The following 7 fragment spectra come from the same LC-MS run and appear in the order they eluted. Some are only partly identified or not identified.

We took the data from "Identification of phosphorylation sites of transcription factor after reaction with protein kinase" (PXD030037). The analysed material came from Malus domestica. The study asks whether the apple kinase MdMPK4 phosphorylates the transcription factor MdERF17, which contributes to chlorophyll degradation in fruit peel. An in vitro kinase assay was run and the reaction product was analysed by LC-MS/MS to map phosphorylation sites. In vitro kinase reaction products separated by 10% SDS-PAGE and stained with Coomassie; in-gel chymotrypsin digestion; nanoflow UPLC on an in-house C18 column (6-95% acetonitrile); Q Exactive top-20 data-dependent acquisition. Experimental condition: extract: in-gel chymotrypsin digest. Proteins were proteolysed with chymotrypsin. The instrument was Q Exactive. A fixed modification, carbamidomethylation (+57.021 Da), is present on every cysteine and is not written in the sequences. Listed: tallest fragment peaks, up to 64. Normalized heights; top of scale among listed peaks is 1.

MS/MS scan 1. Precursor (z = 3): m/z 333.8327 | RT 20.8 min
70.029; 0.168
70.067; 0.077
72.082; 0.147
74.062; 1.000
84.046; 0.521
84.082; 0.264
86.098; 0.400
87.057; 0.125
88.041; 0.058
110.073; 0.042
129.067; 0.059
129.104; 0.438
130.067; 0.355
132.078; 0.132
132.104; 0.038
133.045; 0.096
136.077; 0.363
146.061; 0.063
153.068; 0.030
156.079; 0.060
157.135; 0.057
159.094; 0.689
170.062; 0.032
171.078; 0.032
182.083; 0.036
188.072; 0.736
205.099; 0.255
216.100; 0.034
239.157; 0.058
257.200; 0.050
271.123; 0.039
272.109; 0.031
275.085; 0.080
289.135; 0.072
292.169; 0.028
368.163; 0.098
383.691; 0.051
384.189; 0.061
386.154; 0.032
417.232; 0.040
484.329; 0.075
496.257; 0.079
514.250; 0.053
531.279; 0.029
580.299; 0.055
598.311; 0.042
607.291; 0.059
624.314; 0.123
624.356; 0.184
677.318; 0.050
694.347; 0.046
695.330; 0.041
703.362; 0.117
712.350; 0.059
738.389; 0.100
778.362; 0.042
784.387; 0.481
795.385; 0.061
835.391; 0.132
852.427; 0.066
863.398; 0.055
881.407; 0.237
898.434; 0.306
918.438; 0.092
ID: TNCKKYW
Match probability: 99%
Ions assigned: 74.062: a1, 84.082: Imm-K-NH3, 87.057: Imm-N, 133.045: Imm-C(cam), 136.077: Imm-Y, 159.094: Imm-W, 205.099: y1, 216.100: b2, 368.163: y2, 384.189: y5-NH3^2, 417.232: internal CKK, 496.257: y3, 531.279: internal NCKK, 580.299: internal CKKY, 624.356: y4, 778.362: b6-NH3, 784.387: y5, 795.385: b6, 881.407: y6-NH3, 898.434: y6

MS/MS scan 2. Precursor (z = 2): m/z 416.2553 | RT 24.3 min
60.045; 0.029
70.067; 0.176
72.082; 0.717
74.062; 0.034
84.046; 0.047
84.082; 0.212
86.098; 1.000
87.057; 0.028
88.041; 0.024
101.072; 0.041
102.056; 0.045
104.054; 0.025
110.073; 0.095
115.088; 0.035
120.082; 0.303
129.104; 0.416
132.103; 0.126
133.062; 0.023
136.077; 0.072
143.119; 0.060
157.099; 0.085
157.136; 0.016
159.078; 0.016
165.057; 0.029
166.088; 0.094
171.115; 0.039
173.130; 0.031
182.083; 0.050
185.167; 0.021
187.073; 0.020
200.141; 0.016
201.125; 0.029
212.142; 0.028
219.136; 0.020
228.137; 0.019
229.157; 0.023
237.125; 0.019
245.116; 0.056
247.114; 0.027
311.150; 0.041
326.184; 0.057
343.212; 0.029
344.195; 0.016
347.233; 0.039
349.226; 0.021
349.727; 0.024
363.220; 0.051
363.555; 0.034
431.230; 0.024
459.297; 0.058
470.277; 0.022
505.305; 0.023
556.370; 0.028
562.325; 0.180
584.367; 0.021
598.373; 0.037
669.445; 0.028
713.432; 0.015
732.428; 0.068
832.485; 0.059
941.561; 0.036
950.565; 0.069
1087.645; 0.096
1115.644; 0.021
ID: VGLGGTKSI
Match probability: 98%
Ions assigned: 60.045: Imm-S, 72.082: Imm-V, 74.062: Imm-T, 84.082: Imm-K-NH3, 86.098: Imm-L/I, 129.104: a2, 132.103: y1, 143.119: internal GL-CO, 157.099: b2, 159.078: internal GT, 171.115: internal GL, 201.125: y2-H2O, 219.136: y2, 228.137: internal GLG, 344.195: internal GGTK, 347.233: y3, 505.305: y5, 562.325: y6, 732.428: y8

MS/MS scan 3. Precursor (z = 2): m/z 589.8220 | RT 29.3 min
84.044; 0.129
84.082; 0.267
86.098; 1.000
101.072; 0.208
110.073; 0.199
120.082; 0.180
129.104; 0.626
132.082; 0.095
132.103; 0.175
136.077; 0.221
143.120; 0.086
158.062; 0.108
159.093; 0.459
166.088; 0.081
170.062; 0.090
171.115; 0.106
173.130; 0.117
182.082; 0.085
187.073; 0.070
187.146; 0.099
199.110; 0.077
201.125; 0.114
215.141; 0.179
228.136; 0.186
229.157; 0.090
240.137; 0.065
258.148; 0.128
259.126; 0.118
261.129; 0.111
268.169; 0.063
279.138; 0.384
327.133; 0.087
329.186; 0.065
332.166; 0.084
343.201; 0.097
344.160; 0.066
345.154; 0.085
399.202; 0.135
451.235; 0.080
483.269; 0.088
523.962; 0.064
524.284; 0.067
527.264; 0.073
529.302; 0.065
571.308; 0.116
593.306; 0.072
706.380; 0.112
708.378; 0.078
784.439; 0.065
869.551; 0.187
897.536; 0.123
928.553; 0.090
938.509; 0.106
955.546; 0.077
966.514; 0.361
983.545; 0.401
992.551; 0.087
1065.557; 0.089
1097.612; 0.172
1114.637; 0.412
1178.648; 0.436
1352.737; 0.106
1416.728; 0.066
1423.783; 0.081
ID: WGTKIKDAM[Oxidation]I
Match probability: 70%
Ions assigned: 84.082: Imm-K-NH3, 86.098: Imm-L/I, 132.103: y1, 159.093: Imm-W, 215.141: y2-CH4SO, 261.129: y2-H2O, 279.138: y2, 332.166: y3-H2O, 345.154: b3, 529.302: y5-CH4SO, 593.306: y5, 706.380: y6, 928.553: y9-CH4SO, 992.551: y9

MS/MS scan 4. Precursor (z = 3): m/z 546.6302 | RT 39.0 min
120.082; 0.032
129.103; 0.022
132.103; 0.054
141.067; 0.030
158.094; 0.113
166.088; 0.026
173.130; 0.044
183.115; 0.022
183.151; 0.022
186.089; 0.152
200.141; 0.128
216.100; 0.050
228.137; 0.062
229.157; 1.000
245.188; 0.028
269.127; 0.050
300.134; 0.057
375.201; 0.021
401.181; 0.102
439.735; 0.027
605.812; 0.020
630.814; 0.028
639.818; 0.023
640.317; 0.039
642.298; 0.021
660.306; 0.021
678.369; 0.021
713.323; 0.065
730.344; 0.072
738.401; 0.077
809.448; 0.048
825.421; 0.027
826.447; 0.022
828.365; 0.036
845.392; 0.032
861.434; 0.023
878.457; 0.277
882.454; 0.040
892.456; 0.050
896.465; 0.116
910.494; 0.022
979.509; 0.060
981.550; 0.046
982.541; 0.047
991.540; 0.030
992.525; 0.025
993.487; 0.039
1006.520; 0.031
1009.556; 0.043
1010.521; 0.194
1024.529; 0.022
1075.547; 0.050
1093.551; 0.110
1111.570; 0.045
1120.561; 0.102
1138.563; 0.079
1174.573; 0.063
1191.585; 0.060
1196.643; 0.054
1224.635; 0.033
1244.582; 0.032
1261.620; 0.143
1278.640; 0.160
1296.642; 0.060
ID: NANTPDRLQQASLPL
Match probability: 99%
Ions assigned: 132.103: y1, 158.094: a2, 186.089: b2, 216.100: internal NT, 229.157: y2, 300.134: b3, 401.181: b4, 639.818: b12-H2O^2, 640.317: b12-NH3^2, 738.401: internal PDRLQQ, 882.454: b8, 993.487: b9-NH3, 1010.521: b9, 1120.561: b10-H2O, 1138.563: b10, 1278.640: b12-H2O, 1296.642: b12

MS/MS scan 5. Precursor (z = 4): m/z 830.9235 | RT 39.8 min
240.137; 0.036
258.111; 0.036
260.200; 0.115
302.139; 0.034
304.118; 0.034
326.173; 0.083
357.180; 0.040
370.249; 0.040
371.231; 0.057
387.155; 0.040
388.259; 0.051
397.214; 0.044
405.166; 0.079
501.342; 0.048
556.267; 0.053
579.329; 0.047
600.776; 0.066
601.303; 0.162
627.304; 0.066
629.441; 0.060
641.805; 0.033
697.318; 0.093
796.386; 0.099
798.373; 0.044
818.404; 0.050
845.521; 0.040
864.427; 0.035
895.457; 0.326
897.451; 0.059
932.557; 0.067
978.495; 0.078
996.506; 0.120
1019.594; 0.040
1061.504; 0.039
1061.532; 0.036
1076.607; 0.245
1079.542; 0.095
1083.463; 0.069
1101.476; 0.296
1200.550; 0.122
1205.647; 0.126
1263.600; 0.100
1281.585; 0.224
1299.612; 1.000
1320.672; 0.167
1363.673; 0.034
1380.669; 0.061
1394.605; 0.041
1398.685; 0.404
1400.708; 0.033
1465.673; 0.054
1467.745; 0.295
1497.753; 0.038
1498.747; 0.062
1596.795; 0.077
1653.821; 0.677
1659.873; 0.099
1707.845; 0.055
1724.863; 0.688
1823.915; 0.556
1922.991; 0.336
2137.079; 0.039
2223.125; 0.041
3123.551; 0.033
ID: VVTAAHCGVTTSDVVVAGEFDQ[Deamidated]GSSSEKIQKL
Match probability: 99%
Ions assigned: 258.111: internal AGE, 260.200: y2, 302.139: internal SDV, 304.118: internal TSD, 357.180: internal VAGE, 370.249: y3-H2O, 371.231: b4, 388.259: y3, 405.166: internal TTSD, 501.342: y4, 579.329: b6, 629.441: y5, 796.386: b8, 818.404: y15-H2O^2, 845.521: y7, 895.457: b9, 932.557: y8, 978.495: b10-H2O, 996.506: b10, 1019.594: y9, 1076.607: y10, 1079.542: b11-H2O, 1205.647: y11, 1281.585: b13-H2O, 1299.612: b13, 1320.672: y12, 1380.669: b14-H2O, 1398.685: b14, 1467.745: y13, 1497.753: b15, 1498.747: b15 isotope, 1596.795: b16, 1653.821: y15, 1707.845: y16-NH3, 1724.863: b18, 1823.915: y17, 1922.991: y18, 2137.079: y20

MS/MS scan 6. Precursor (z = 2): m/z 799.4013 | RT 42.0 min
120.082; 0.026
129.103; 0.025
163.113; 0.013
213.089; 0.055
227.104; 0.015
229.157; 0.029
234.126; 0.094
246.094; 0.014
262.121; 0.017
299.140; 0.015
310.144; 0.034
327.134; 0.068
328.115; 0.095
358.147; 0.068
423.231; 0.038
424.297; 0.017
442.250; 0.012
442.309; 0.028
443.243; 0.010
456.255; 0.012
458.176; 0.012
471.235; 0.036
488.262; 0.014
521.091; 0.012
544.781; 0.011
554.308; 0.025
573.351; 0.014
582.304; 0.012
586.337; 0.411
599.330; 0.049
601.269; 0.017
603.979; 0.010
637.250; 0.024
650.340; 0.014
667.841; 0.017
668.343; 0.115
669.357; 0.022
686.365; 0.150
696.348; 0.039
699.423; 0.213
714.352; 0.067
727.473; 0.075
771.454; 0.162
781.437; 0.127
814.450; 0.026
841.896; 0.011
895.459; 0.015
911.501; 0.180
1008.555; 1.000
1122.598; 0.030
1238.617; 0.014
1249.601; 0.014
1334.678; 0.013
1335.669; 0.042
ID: NFPDN[Deamidated]PPDIPGGRSL isolated at M+1
Match probability: 75%
Could also be: NFPDNPPDIPGGRSL isolated at M+2, 10%
The 1 Da shift has two readings: isotope or deamidation.
Ions assigned (first sequence): 120.082: Imm-F, 213.089: internal PD, 234.126: a2, 262.121: b2, 310.144: internal N[Deamidated]PP, 328.115: internal PDN[Deamidated], 423.231: internal PPDI, 456.255: y9^2, 586.337: y6, 637.250: internal PDN[Deamidated]PPD, 668.343: y13^2, 699.423: y7, 814.450: y8, 911.501: y9, 1008.555: y10, 1238.617: y12, 1335.669: y13

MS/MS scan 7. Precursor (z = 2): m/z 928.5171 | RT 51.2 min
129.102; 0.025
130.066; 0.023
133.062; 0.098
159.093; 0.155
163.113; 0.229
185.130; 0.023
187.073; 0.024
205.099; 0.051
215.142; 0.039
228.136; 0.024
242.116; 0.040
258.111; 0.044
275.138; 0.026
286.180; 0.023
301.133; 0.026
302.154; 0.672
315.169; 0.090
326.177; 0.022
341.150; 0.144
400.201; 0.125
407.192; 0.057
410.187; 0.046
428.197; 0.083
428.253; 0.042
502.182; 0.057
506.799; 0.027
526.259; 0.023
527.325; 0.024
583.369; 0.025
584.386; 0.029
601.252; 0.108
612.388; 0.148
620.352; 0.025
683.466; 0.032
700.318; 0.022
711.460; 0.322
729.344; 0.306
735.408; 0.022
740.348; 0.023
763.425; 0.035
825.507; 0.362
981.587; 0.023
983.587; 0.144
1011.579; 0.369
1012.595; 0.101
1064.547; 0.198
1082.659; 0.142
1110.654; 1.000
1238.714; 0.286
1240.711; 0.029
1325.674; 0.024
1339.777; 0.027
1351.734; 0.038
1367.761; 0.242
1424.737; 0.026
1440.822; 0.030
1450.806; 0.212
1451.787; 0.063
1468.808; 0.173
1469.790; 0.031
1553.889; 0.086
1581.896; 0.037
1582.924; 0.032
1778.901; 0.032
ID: ARVTALVNWVQQ[Deamidated]TLAAN
Match probability: 95%
Could also be: ARVTALVNWVQ[Deamidated]QTLAAN, 5%
The doubt is over which residue is modified.
Ions assigned (first sequence): 133.062: y1, 159.093: Imm-W, 185.130: internal AL, 187.073: y2-NH3, 215.142: internal TL, 228.136: internal VQ, 258.111: y3-NH3, 275.138: y3, 286.180: internal TAL, 301.133: internal NW, 400.201: internal VNW, 612.388: b6, 683.466: a7, 711.460: b7, 729.344: y7-NH3, 825.507: b8, 983.587: a9, 1011.579: b9, 1082.659: a10, 1110.654: b10, 1238.714: b11, 1367.761: b12, 1450.806: b13-H2O, 1451.787: b13-NH3, 1468.808: b13, 1553.889: a14, 1581.896: b14